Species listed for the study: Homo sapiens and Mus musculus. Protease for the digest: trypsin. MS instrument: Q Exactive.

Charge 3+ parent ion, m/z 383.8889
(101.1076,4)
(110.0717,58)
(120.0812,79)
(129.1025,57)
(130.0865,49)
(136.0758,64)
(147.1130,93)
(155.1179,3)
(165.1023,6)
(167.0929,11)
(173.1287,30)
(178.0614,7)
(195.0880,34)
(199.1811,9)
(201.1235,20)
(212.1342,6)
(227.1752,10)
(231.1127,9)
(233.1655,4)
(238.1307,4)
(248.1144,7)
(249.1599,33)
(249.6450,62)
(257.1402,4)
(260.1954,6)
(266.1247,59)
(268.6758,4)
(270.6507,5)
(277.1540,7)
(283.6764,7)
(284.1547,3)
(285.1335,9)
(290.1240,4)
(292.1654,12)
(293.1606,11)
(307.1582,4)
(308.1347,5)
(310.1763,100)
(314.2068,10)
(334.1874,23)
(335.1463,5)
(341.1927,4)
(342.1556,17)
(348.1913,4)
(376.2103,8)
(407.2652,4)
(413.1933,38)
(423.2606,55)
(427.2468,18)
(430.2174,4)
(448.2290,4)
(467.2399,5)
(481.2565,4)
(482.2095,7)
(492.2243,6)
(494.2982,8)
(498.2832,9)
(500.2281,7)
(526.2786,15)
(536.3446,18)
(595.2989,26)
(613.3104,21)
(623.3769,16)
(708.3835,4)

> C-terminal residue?
K, that is, lysine.

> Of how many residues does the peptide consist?
The peptide has 11 residues.

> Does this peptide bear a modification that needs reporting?
None to report.

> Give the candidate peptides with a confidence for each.
ATVSAPSLLYK [confident]

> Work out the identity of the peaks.
101.1076 is immonium K | 129.1025 is y1-H2O | 130.0865 is y1-NH3 | 136.0758 is immonium Y | 147.1130 is y1 | 212.1342 is y3++ | 268.6758 is y4++ | 292.1654 is y2-H2O | 310.1763 is y2 | 314.2068 is internal-SLL | 423.2606 is y3 | 536.3446 is y4 | 623.3769 is y5

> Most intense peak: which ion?
Ion: y2. m/z: 310.1763. Corresponds to the last 2 residues (YK), charge 1+.

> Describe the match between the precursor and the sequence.
The error is +0.6 ppm, given a calculated m/z of 383.8887.